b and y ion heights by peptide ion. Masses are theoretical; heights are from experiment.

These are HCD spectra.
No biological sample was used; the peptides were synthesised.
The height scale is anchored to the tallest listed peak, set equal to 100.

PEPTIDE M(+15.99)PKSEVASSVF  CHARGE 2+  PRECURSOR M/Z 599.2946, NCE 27
166.086 46 y1
245.095 2 b2
265.155 39 y2
344.670 4 b6++
352.187 4 y3
380.189 44 b7++
423.705 20 b8++
439.219 2 y4
467.221 28 b9++
516.755 6 b10++
589.265 6 b5
688.333 28 b6
759.371 35 b7
846.403 22 b8
933.435 100 b9
1032.503 19 b10

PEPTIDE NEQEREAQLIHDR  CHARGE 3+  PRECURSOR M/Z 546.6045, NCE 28
175.119 13 y1
214.106 11 y3++
244.093 19 b2
270.648 17 y4++
290.146 7 y2
327.190 8 y5++
372.151 4 b3
391.219 3 y6++
393.672 5 b6++
426.738 6 y7++
427.205 57 y3
429.191 6 b7++
493.220 29 b8++
540.289 57 y4
549.762 18 b9++
569.310 10 y9++
606.304 1 b10++
633.831 37 y10++
653.373 38 y5
657.295 2 b5
674.834 2 b11++
697.860 100 y11++
732.347 5 b12++
762.382 19 y12++
781.432 10 y6
786.338 6 b6
857.375 17 b7
985.433 23 b8
1098.517 14 b9
1211.601 4 b10

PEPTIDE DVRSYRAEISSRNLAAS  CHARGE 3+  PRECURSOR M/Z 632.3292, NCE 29
106.050 67 y1
177.087 67 y2
389.204 67 b6++
489.244 100 b8++
762.892 67 y14++
805.416 67 y8
918.500 67 y9

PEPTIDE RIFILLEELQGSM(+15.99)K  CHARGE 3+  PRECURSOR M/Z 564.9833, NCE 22
147.113 7 y1
283.634 8 y5++
294.148 5 y2
322.218 12 b5++
340.176 15 y6++
378.760 21 b6++
381.180 10 y3
404.697 7 y7++
417.261 5 b3
438.202 77 y4
443.281 30 b7++
469.218 13 y8++
507.803 42 b8++
525.760 16 y9++
530.345 40 b4
564.345 26 b9++
566.260 69 y5
582.302 2 y10++
628.374 4 b10++
643.429 100 b5
656.885 7 b11++
679.344 39 y6
700.401 1 b12++
756.513 53 b6
808.387 35 y7
885.556 29 b7
937.430 30 y8
1014.598 49 b8
1050.514 8 y9
1127.682 6 b9

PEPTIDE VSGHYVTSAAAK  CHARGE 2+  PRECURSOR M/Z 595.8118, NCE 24
147.113 20 y1
187.108 6 b2
218.150 14 y2
289.187 6 y3
360.224 5 y4
381.188 46 b4
447.256 10 y5
451.722 4 b9++
474.251 46 y9++
487.241 9 b10++
502.762 82 y10++
544.251 27 b5
546.278 100 y11++
548.304 28 y6
643.320 19 b6
647.372 47 y7
744.367 4 b7
810.436 70 y8
831.400 4 b8
902.437 9 b9
947.495 7 y9
973.474 18 b10
1004.516 13 y10
1044.511 25 b11

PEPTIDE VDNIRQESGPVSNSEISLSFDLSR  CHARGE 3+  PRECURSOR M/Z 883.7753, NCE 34
175.119 16 y1
215.103 4 b2
262.151 6 y2
329.146 10 b3
375.235 41 y3
442.230 3 b4
490.262 11 y4
500.246 3 b9++
548.773 6 b10++
598.331 13 b5
637.330 20 y5
698.844 3 b13++
724.362 56 y6
726.389 9 b6
742.360 5 b14++
837.446 30 y7
855.432 20 b7
924.479 100 y8
942.464 17 b8
999.485 49 b9
1037.563 45 y9
1096.538 5 b10
1104.548 2 y20++
1166.605 20 y10
1195.607 29 b11
1253.637 15 y11
1282.639 7 b12
1367.680 8 y12
1396.682 7 b13
1454.712 16 y13
1483.714 2 b14
1553.781 3 y14
1612.756 4 b15

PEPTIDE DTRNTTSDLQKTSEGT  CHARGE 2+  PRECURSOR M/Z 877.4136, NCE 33
120.066 2 y1
177.087 4 y2
217.082 12 b2
306.130 6 y3
373.183 9 b3
393.162 4 y4
446.194 10 b8++
487.226 5 b4
494.209 10 y5
502.736 5 b9++
566.765 3 b10++
588.274 8 b5
622.304 41 y6
630.813 4 b11++
681.336 53 b12++
689.321 14 b6
724.852 15 b13++
750.363 7 y7
769.376 4 y14++
776.353 29 b7
789.374 22 b14++
817.884 10 b15++
819.900 41 y15++
863.447 11 y8
891.380 100 b8
978.474 2 y9
1004.464 46 b9
1065.506 2 y10
1132.523 86 b10
1166.554 1 y11
1260.618 24 b11
1361.666 1 b12

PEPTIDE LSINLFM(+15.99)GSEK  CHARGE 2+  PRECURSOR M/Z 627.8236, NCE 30
147.113 7 y1
201.123 43 b2
276.155 3 y2
314.207 4 b3
363.187 3 y3
414.202 3 y7++
420.209 19 y4
428.250 17 b4
471.223 3 y8++
527.766 12 y9++
541.334 7 b5
567.244 27 y5
571.282 1 y10++
714.313 84 y6
827.397 48 y7
941.440 100 y8
1054.524 31 y9
1141.556 31 y10

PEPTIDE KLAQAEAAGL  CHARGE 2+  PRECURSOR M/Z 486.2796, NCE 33
132.102 76 y1
189.123 100 y2
242.186 10 b2
260.160 11 y3
313.223 5 b3
321.184 6 b6++
331.198 3 y4
356.703 4 b7++
441.282 7 b4
512.319 16 b5
641.362 27 b6
712.399 49 b7
783.436 29 b8
840.457 26 b9